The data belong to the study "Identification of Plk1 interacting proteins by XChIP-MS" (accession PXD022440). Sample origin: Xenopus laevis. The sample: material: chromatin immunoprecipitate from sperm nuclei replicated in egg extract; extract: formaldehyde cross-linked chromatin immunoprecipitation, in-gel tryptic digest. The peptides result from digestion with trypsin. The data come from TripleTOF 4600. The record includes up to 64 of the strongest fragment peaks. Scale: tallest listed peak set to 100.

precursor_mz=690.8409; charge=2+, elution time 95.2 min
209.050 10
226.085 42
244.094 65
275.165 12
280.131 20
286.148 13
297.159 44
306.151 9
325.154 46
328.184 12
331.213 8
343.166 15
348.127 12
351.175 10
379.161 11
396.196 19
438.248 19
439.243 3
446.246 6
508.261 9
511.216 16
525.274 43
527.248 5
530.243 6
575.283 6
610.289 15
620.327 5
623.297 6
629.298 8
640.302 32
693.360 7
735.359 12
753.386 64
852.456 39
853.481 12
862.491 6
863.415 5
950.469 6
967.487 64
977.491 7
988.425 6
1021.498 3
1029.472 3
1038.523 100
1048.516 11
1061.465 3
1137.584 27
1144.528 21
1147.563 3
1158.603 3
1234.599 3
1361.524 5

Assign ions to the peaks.
525.274 is y4, 640.302 is y5, 753.386 is y6, 852.456 is y7, 967.487 is y8, 1038.523 is y9, 1137.584 is y10, 244.094 is b2, 343.166 is b3, 950.469 is y8-NH3, 1021.498 is y9-NH3, 1234.599 is y11-NH3, 226.085 is b2-H2O, 325.154 is b3-H2O, 396.196 is b4-H2O, 511.216 is b5-H2O, 610.289 is b6-H2O

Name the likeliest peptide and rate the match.
ENVADVLDSYQK
Conf.: firm, 99%
Close rivals: none